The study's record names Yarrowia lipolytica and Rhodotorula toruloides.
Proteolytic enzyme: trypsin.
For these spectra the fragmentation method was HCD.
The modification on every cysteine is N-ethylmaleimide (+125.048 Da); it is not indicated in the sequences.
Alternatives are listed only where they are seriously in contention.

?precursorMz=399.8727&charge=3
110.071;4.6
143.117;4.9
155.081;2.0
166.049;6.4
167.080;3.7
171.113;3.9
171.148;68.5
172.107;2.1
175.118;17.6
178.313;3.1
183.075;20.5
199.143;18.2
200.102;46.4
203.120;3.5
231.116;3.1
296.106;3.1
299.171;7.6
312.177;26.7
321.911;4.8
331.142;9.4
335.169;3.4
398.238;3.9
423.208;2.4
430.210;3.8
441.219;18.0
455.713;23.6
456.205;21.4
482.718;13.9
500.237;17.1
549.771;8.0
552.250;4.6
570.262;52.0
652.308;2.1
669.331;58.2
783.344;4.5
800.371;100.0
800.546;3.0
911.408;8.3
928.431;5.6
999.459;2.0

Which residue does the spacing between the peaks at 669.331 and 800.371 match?
Gap of 131.040 observed, consistent with residue mass 131.040 for methionine (M).

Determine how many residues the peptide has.
Number of residues: 10.

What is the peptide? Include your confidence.
VVAQMVEEHR (99%)

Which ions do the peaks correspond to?
110.071 H immonium, 143.117 VA-CO internal, 171.113 VA internal, 171.148 a2, 172.107 AQ-CO internal, 175.118 y1, 199.143 b2, 200.102 AQ internal, 203.120 MV-CO internal, 231.116 MV internal, 299.171 VAQ internal, 312.177 y2, 331.142 AQM internal, 335.169 y5 2+, 398.238 b4, 423.208 y3-H2O, 430.210 VAQM internal, 441.219 y3, 455.713 y7-H2O 2+, 456.205 y7-NH3 2+, 500.237 y8 2+, 549.771 y9 2+, 552.250 y4-H2O, 570.262 y4, 652.308 y5-NH3, 669.331 y5, 783.344 y6-NH3, 800.371 y6, 911.408 y7-NH3, 928.431 y7, 999.459 y8

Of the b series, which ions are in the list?
b2 and b4.